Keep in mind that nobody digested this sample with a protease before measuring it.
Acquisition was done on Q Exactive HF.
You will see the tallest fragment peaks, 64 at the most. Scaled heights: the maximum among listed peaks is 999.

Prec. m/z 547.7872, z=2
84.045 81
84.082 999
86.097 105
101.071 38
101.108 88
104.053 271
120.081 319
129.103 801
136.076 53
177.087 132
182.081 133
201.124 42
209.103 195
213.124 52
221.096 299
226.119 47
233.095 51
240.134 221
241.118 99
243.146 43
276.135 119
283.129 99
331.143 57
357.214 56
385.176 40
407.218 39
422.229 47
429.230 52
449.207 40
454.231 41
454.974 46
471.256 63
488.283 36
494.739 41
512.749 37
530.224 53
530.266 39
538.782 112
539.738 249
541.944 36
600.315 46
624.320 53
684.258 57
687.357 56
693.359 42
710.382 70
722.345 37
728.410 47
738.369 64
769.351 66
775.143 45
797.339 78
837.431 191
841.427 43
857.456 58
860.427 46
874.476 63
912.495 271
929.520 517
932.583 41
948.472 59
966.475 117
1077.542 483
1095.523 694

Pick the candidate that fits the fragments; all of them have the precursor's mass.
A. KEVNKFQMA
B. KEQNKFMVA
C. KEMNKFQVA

KEVNKFQMA (A). Match counts for b and y ions: 8 for A, 2 for B and 2 for C.

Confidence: firm, 99%
Fragment annotation:
imm E-H2O	84.045
imm K-NH3	84.082
imm Q	101.071
a1	101.108
imm M	104.053
imm F	120.081
y2	221.096
b2-H2O	240.134
b2-NH3	241.118
y3-H2O	331.143
b3	357.214
b7-NH3²⁺	429.230
b4-NH3	454.231
b4	471.256
prec-H2O²⁺	538.782
y5	624.320
b6-H2O	728.410
y6	738.369
y7	837.431
b7-NH3	857.456
b7	874.476
y8-H2O	948.472
y8	966.475